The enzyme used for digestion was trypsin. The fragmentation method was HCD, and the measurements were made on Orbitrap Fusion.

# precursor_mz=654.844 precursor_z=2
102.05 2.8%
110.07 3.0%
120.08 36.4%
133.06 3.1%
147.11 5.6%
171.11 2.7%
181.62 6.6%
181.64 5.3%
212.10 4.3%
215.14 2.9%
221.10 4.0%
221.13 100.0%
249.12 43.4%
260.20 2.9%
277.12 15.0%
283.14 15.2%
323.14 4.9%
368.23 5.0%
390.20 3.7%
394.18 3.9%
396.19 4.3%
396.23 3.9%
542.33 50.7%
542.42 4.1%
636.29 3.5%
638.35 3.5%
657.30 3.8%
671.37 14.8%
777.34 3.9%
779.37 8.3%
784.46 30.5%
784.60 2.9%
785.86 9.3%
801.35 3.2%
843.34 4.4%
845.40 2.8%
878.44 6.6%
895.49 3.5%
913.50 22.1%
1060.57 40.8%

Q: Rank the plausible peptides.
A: TFFELEPNAIK
ID confidence: secure, 99%

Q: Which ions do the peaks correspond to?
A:
102.05 imm E
120.08 imm F
147.11 y(1)
212.10 int. PN
221.13 a(2)
249.12 b(2)
260.20 y(2)
277.12 int. FE
283.14 int. PNA
390.20 int. FEL
396.19 b(3)
542.33 y(5)
671.37 y(6)
784.46 y(7)
895.49 y(8)-18
913.50 y(8)
1060.57 y(9)

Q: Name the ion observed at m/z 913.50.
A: Peak at m/z 913.50, assigned y(8): the last 8 residues (ELEPNAIK), charge 1+.

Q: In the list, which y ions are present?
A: y1, y2, y5, y6, y7, y8 and y9.

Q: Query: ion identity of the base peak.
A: m/z 221.13 = a(2); the first 2 residues (TF), charge 1+, minus CO.

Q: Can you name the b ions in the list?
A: b2 and b3.